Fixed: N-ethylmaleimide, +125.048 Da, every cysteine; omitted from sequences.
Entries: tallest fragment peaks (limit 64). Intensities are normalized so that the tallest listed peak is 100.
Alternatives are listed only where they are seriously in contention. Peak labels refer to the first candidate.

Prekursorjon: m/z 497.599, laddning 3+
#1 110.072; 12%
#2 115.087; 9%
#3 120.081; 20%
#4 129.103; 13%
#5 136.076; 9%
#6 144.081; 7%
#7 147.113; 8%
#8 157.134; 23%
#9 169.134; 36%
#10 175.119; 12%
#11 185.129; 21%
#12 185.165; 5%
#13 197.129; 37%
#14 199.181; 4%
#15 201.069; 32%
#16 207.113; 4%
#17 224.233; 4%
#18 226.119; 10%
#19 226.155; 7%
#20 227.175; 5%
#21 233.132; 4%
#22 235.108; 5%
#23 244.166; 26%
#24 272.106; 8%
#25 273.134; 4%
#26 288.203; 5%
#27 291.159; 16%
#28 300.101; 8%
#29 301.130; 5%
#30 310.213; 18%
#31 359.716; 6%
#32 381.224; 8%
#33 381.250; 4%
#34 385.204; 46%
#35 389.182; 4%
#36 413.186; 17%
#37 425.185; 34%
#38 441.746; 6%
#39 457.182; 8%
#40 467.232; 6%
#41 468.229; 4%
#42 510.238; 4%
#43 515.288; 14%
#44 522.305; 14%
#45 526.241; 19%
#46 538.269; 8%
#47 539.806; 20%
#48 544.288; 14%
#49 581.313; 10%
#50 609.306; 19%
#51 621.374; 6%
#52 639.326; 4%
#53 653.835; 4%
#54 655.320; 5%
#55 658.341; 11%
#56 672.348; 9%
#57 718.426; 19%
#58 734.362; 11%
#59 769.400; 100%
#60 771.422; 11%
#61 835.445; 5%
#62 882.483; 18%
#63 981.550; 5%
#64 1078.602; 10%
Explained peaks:
y1: 147.11
y2: 244.17
y3: 381.22
y4: 544.29
y5: 672.35
y6: 769.40
y6^2: 385.20
y7: 882.48
y7^2: 441.75
y8: 981.55
y9: 1078.60
y9^2: 539.81
y10^2: 653.84
b2: 185.13
b3: 413.19
b4: 510.24
b5: 609.31
y1-18: 129.10
y2-18: 226.16
y5-17: 655.32
a2: 157.13
a5: 581.31
internal-PV-28: 169.13
internal-PV: 197.13
internal-PQ: 226.12
internal-AC-28: 272.11
internal-YH-28: 273.13
internal-AC: 300.10
internal-YH: 301.13
internal-PVL: 310.21
internal-PQY: 389.18
internal-CPV: 425.19
internal-PQYH: 526.24
internal-CPVL: 538.27
imm. H: 110.07
imm. Y: 136.08
Peptide call: IACPVLPQYHPK [0.99]
Explained intensity: 70%; Backbone bonds with an ion: 10 of 11; Measured neutral mass: 1489.775 Da; Residues the ladder does not order: I1-A2
Likely co-fragmented peptide: KTGEEILPVYLAR [z=3] - y1 175.12, y4 522.31, y5 621.37, b6 658.34, y6 718.43, b7 771.42

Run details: This sample is of Drosophila melanogaster origin. Experimental condition: strain: S2R+; material: cells; genotype: control knockdown (lacZ dsRNA). Peptides were generated by digestion with trypsin. Acquisition: HCD on Q Exactive Plus.